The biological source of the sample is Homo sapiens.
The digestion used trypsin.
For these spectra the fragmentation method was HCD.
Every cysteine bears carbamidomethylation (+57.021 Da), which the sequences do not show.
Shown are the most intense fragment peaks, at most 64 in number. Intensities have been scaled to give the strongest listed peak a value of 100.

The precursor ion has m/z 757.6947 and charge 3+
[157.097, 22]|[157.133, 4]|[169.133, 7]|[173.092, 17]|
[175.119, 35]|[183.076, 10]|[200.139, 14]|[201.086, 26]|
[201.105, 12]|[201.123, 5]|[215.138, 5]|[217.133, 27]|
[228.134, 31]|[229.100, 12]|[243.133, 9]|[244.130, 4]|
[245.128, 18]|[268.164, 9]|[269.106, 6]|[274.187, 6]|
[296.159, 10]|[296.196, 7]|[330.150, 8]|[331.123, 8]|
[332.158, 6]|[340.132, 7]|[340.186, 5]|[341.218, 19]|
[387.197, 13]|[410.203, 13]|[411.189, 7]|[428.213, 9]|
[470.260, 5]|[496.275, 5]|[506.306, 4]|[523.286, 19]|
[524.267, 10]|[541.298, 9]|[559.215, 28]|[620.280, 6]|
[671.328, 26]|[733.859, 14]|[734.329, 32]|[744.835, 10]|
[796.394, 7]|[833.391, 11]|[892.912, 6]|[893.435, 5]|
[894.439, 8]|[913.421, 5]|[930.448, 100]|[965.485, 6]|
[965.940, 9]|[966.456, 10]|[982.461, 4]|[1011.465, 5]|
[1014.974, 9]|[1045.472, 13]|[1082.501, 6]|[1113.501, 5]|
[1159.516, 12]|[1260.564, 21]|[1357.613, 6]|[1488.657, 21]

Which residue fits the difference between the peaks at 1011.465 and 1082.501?
The difference is 71.036, which corresponds to alanine (A), residue mass 71.037.

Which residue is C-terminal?
Arginine (R)

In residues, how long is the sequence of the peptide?
19 residues in total.

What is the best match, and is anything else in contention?
(carb)-LSPFMADIRDAPQDFHPDR (almost certain, 99%)

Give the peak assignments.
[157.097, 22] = b(1)|[157.133, 4] = n/a|[169.133, 7] = n/a|[173.092, 17] = n/a|
[175.119, 35] = y(1)|[183.076, 10] = n/a|[200.139, 14] = n/a|[201.086, 26] = n/a|
[201.105, 12] = n/a|[201.123, 5] = n/a|[215.138, 5] = n/a|[217.133, 27] = n/a|
[228.134, 31] = n/a|[229.100, 12] = n/a|[243.133, 9] = n/a|[244.130, 4] = b(2)|
[245.128, 18] = n/a|[268.164, 9] = n/a|[269.106, 6] = n/a|[274.187, 6] = n/a|
[296.159, 10] = n/a|[296.196, 7] = n/a|[330.150, 8] = n/a|[331.123, 8] = n/a|
[332.158, 6] = n/a|[340.132, 7] = n/a|[340.186, 5] = n/a|[341.218, 19] = n/a|
[387.197, 13] = y(3)|[410.203, 13] = n/a|[411.189, 7] = n/a|[428.213, 9] = n/a|
[470.260, 5] = n/a|[496.275, 5] = n/a|[506.306, 4] = n/a|[523.286, 19] = n/a|
[524.267, 10] = n/a|[541.298, 9] = n/a|[559.215, 28] = n/a|[620.280, 6] = n/a|
[671.328, 26] = y(5)|[733.859, 14] = y(12)++|[734.329, 32] = n/a|[744.835, 10] = n/a|
[796.394, 7] = n/a|[833.391, 11] = n/a|[892.912, 6] = n/a|[893.435, 5] = n/a|
[894.439, 8] = n/a|[913.421, 5] = n/a|[930.448, 100] = n/a|[965.485, 6] = n/a|
[965.940, 9] = y(16)++|[966.456, 10] = n/a|[982.461, 4] = b(17)-H2O++|[1011.465, 5] = y(8)|
[1014.974, 9] = n/a|[1045.472, 13] = n/a|[1082.501, 6] = y(9)|[1113.501, 5] = n/a|
[1159.516, 12] = n/a|[1260.564, 21] = n/a|[1357.613, 6] = n/a|[1488.657, 21] = n/a

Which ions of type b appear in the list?
b1 and b2.

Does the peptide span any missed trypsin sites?
Total missed: 1 (after R9).

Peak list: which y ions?
y1, y3, y5, y8, y9, y12 and y16.